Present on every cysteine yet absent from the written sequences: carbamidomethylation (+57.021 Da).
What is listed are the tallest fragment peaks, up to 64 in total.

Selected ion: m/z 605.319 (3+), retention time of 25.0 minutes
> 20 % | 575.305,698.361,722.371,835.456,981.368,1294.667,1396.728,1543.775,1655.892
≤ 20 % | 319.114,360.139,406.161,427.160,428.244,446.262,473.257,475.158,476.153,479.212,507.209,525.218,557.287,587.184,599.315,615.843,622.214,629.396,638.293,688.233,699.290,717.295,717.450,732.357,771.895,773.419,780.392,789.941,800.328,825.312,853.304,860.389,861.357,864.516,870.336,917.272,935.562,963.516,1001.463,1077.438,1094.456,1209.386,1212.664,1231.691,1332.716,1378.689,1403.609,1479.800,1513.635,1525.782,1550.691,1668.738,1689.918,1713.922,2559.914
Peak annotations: y6 717.450 | y7 +F 864.516 | y8 +A 935.562 | y10++ +DM[+15.9949] 599.315 | y11 +P 1294.667 | y12++ +T 698.361 | y13++ +F 771.895 | y14 +L 1655.892 | b7 732.357 | y12-NH3 1378.689 | y13-NH3 1525.782
Assignment: TGLFTPDM[+15.9949]AFETIVKK
Confidence: near certain, 99%
Lower-ranked matches: none in contention
Chemical formula: C83H132N18O25S; Protein's organism: Mus musculus; Neutral mass: 1812.935 Da; Order taken from the database: T1-G2, E11-K16

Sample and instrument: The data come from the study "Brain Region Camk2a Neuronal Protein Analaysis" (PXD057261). The biological source of the sample is Mus musculus. Recorded for this sample: extract: BONCAT-labelled protein enrichment (DBCO beads). Proteolysis: trypsin. Measurements were performed with timsTOF Pro as the instrument.